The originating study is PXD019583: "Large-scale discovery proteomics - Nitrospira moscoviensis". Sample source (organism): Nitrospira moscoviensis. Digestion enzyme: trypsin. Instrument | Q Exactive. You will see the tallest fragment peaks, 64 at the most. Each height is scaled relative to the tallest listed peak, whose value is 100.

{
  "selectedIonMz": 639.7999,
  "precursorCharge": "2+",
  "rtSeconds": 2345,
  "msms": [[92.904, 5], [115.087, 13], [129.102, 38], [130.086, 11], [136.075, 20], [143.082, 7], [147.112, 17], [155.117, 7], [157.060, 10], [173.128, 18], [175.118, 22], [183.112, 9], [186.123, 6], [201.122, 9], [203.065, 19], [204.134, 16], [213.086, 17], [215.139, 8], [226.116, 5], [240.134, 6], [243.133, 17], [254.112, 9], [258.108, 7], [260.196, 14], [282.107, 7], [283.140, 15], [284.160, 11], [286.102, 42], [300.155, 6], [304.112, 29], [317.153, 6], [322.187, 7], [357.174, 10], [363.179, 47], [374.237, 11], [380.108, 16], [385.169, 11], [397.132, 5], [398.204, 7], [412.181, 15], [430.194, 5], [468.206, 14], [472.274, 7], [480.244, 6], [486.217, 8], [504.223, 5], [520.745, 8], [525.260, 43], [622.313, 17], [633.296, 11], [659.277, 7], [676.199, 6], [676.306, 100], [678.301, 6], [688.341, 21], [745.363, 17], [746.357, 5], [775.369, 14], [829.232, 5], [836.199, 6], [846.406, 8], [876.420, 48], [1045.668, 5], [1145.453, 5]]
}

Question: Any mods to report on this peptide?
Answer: Negative.

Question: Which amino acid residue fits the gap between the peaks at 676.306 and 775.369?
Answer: The two peaks differ by 99.063; this matches valine (V), residue mass 99.068.

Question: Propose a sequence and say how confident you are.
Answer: {"SDTVTVPTDGMR": "near certain, 99%"}

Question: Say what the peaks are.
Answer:
175.12: y1+
363.18: y3+
676.31: y6+
775.37: y7+
876.42: y8+
203.07: b2+
304.11: b3+
504.22: b5+
659.28: y6-NH3+
286.10: b3-H2O+
385.17: b4-H2O+
486.22: b5-H2O+